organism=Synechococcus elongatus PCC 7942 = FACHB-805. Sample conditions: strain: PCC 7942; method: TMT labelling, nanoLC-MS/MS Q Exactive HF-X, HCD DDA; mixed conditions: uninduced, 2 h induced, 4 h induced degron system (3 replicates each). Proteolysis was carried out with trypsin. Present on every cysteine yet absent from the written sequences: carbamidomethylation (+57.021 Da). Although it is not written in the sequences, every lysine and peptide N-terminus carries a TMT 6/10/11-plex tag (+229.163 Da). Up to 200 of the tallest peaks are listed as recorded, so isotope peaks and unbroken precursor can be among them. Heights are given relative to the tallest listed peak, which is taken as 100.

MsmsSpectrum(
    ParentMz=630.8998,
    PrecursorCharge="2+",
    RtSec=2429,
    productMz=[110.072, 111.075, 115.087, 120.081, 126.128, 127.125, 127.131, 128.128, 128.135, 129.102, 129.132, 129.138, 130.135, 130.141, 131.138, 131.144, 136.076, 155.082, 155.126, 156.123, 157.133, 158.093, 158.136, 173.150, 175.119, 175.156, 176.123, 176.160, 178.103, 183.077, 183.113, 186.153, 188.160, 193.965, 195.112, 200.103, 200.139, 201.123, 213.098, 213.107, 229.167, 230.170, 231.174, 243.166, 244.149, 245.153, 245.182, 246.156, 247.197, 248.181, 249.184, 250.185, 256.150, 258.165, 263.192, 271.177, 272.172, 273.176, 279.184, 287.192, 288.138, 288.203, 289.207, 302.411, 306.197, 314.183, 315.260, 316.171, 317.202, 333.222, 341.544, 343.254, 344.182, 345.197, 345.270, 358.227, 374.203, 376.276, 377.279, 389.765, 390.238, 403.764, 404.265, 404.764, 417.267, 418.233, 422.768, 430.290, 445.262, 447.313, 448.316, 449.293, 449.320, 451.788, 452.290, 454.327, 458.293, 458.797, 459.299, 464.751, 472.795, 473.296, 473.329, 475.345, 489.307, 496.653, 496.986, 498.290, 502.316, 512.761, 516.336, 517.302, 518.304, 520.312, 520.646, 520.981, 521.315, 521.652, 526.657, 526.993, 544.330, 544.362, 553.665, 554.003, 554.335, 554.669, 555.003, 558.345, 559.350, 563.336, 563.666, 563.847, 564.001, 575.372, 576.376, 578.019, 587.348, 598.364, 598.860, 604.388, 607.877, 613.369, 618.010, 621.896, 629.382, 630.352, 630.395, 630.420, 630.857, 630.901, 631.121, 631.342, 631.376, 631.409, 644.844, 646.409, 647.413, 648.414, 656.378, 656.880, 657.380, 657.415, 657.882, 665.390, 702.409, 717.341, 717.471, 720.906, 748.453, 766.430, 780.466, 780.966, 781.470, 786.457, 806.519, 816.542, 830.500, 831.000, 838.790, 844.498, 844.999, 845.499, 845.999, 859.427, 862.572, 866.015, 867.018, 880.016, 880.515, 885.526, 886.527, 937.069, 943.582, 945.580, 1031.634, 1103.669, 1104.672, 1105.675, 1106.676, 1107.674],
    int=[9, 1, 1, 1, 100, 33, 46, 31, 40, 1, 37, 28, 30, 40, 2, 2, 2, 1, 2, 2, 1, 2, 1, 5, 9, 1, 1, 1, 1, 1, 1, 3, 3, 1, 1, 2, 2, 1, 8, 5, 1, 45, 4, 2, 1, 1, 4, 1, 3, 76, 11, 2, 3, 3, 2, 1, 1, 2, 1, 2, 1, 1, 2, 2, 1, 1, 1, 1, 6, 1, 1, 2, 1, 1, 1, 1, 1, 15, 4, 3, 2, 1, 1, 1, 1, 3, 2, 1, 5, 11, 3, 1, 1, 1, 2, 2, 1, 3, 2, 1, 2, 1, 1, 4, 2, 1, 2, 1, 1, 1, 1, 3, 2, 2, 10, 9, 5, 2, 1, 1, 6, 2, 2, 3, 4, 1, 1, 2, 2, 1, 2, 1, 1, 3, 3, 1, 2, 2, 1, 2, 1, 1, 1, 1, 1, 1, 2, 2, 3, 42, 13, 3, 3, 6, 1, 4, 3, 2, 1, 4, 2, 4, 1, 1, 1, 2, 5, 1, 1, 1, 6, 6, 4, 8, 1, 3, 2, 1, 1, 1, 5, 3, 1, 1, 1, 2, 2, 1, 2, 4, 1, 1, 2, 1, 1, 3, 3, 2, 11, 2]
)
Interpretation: SQVLEVK
Conf.: 99%
Other contenders: none
Modifications: only the fixed ones
Calculated mass: 1259.7855 Da
Precursor mass error: -0.3 ppm
Matched intensity: 55%
Cleavages seen: 6 of 6
Protein match: Ribosome maturation factor RimP (rimP, Q31LL6)
Taxon: Synechococcus elongatus
Measured neutral mass: 1259.785 Da
Interpreted peaks: 376.276: y1; 475.345: y2; 604.388: y3; 717.471: y4; 816.542: y5; 317.202: b1; 445.262: b2; 544.330: b3; 657.415: b4; 786.457: b5; 885.526: b6; 289.207: a1; 417.267: a2; 516.336: a3; 621.896: precursor-H2O++; 630.901: precursor++; 230.170: tag ion; 126.128: reporter ion; 127.125: reporter ion; 127.131: reporter ion; 128.128: reporter ion; 128.135: reporter ion; 129.132: reporter ion; 129.138: reporter ion; 130.135: reporter ion; 130.141: reporter ion; 131.138: reporter ion; 131.144: reporter ion; 231.174: tag ion isotope; 377.279: y1 isotope; 886.527: b6 isotope